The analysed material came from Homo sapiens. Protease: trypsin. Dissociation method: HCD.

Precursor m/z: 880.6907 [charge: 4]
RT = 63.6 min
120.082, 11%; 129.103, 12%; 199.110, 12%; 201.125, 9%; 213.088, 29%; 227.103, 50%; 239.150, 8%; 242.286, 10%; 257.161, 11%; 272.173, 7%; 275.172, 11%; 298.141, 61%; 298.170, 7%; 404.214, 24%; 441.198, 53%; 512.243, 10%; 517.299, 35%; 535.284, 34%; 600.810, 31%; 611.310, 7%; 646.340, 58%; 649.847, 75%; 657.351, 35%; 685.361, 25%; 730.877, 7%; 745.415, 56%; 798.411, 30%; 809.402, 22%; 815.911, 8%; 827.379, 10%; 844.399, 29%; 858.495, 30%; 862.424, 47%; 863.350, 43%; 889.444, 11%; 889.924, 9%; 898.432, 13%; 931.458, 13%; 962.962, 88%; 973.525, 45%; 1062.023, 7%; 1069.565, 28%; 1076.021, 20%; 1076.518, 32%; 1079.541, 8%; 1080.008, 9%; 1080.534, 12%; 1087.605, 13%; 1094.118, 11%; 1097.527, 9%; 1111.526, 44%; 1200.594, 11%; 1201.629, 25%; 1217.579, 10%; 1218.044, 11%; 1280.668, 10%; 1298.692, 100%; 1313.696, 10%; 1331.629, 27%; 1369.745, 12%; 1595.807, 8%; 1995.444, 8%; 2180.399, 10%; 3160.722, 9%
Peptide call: KAERDELAGVMIFSTM(ox)EPEAPDLDLVEIEQK 0.99
Mass error: +5.0 ppm
Source protein: Sorting nexin-9 (SNX9, Q9Y5X1)
Location: 368-398
Species: Homo sapiens
Measured neutral mass: 3518.734 Da
Peak annotations: 120.08 Imm-F, 129.10 y1-H2O, 199.11 int. EP-CO, 213.09 int. PD, 227.10 int. EP, 257.16 y2-H2O, 275.17 y2, 298.14 int. PEA, 404.21 y3, 441.20 int. PDLD, 517.30 y4, 535.28 b10++, 600.81 b11++, 646.34 y5, 649.85 y11++, 657.35 b12++, 685.36 y12++, 730.88 b13++, 745.42 y6, 798.41 y14++, 815.91 b15-H2O++, 858.50 y7, 889.44 b16-H2O++, 889.92 b16-NH3++, 898.43 b16++, 962.96 b17++, 973.53 y8, 1069.57 b10, 1076.02 b19++, 1076.52 b19++ iso1, 1111.53 b20++, 1200.59 b11, 1201.63 y10, 1217.58 b22++, 1280.67 y11-H2O, 1298.69 y11, 1313.70 b12, 1331.63 b24++, 1369.75 y12, 1595.81 y14